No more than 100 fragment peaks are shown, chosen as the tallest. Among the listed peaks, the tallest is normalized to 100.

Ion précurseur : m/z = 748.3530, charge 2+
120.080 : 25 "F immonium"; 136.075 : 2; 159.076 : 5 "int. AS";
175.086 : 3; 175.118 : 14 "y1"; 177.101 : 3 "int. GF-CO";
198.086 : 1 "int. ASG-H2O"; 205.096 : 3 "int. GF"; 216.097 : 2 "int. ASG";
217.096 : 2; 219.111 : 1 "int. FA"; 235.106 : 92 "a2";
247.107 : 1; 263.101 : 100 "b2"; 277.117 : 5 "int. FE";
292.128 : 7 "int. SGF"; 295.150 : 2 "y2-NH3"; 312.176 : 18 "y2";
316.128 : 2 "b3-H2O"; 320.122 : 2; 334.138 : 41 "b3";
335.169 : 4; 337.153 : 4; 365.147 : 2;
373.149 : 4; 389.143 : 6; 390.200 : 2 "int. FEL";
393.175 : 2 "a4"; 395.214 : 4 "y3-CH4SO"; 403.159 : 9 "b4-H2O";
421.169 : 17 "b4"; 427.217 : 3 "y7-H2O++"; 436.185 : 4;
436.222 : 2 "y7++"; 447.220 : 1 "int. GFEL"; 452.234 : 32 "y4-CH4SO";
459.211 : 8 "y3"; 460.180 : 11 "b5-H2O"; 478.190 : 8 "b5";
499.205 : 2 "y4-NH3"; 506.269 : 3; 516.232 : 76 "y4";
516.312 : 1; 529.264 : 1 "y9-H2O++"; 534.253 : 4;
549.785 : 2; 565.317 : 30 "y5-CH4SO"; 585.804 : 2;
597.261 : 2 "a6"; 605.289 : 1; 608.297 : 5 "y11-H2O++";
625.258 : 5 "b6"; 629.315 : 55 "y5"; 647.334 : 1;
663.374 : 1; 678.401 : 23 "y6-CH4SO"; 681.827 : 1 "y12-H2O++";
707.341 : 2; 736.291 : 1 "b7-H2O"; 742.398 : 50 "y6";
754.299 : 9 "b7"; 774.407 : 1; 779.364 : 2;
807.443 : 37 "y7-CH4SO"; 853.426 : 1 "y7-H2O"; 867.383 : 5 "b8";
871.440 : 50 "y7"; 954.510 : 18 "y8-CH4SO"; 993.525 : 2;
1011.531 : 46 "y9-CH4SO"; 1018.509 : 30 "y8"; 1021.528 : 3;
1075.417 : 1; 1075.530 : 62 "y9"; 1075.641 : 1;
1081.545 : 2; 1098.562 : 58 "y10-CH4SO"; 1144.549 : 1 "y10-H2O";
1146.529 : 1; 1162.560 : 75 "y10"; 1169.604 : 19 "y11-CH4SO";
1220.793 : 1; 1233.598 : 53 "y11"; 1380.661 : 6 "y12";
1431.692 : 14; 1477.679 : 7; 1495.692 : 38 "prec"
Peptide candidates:
- DFASGFELLGM[+15.9949]HR (0.99)
Modified residues: oxidation on M11; Elemental formula: C66H98N18O20S; Share of listed intensity explained: 93%; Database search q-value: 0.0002; Residues whose order the peaks leave open: none

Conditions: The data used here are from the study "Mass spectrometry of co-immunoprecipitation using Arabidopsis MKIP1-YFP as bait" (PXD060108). Taxonomy: Arabidopsis thaliana. Recorded for this sample: strain: Col-0; extract: anti-YFP co-immunoprecipitate. The peptides come from proteins digested with trypsin. Which instrument? Q Exactive. The peak lists were processed by MaxQuant, which moves fragments of known charge to their 1+ m/z.